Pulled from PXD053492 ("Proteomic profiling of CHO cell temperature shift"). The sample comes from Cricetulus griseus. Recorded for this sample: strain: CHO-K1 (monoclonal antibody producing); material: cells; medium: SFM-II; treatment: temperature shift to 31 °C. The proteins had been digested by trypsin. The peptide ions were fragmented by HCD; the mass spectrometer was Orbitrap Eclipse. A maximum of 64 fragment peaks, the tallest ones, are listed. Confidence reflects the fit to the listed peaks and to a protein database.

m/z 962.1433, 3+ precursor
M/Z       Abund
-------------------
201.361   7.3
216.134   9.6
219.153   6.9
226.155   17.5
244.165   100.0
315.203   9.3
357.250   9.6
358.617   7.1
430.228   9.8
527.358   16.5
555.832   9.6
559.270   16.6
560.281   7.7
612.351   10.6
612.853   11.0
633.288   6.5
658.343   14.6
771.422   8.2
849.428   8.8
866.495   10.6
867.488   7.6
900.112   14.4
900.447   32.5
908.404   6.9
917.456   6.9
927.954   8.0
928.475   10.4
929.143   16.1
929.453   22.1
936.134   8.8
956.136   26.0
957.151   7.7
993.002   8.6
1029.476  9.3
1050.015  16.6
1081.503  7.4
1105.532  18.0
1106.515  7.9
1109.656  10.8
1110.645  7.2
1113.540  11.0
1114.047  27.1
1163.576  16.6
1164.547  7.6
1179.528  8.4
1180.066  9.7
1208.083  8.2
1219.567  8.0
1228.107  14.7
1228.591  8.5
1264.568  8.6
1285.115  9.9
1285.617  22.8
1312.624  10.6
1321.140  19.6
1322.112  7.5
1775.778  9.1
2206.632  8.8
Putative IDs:
1) VSKDEVQNEGTAAESDN[Deamidated]PLKEDGLLPK - 0.70
Neutral mass: 2883.408 Da
Peaks accounted for: 216.13 (SK internal) | 226.16 (y(2)-H2O) | 244.17 (y(2)) | 315.20 (b(3)) | 357.25 (y(3)) | 430.23 (b(4)) | 527.36 (y(5)) | 559.27 (b(5)) | 612.85 (y(11)^2) | 658.34 (b(6)) | 771.42 (y(7)) | 849.43 (y(16)^2) | 900.11 (y(25)^3) | 900.45 (b(8)) | 928.48 (y(18)^2) | 956.14 (precursor-H2O^3) | 993.00 (y(19)^2) | 1029.48 (b(9)) | 1050.02 (y(20)^2) | 1105.53 (y(21)-NH3^2) | 1109.66 (y(10)) | 1114.05 (y(21)^2) | 1163.58 (y(22)^2) | 1179.53 (b(22)^2) | 1219.57 (y(23)-NH3^2) | 1228.11 (y(23)^2) | 1264.57 (b(24)^2) | 1285.62 (y(24)^2) | 1312.62 (b(13)-NH3) | 1321.14 (b(25)^2) | 1775.78 (b(17))